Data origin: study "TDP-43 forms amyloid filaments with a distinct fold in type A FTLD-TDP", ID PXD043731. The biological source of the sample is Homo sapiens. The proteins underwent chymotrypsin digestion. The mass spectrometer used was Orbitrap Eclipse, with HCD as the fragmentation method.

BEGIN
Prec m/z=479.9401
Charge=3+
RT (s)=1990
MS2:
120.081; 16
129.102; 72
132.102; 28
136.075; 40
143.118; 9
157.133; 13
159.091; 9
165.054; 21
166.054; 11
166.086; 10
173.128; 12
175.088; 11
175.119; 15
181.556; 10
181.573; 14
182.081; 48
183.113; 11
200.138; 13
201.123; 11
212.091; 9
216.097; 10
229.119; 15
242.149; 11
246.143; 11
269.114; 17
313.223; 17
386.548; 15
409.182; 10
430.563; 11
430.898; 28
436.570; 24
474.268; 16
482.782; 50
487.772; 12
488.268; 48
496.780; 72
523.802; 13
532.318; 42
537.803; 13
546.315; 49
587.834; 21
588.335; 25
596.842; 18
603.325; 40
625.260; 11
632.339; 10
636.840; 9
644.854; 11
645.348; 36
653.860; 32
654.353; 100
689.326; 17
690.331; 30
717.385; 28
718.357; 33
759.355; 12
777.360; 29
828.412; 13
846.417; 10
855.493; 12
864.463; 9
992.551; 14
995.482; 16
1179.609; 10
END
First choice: KAIKELGDHVTNL (firm)
PTMs: none
Monoisotopic mass: 1436.7987 Da
Explained intensity: 34%
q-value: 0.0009
Protein match: Ferritin heavy chain (FTH1, P02794)
Residues: 144-156
Taxon: Homo sapiens
Specificity: one end was not made by the enzyme
Residues the ladder does not order: K1-A2, K4-D8
Labelled peaks: 132.102 -> y1; 246.143 -> y2; 200.138 -> b2; 313.223 -> b3; 855.493 -> b8; 992.551 -> b9; 496.780 -> b9++; 546.315 -> b10++; 596.842 -> b11++; 653.860 -> b12++; 229.119 -> y2-NH3; 183.113 -> b2-NH3; 487.772 -> b9-H2O++; 488.268 -> b9-NH3++; 537.803 -> b10-NH3++; 587.834 -> b11-H2O++; 644.854 -> b12-H2O++; 645.348 -> b12-NH3++; 474.268 -> parent-NH3+++; 409.182 -> int(GDHV); 588.335 -> b11-H2O++ iso1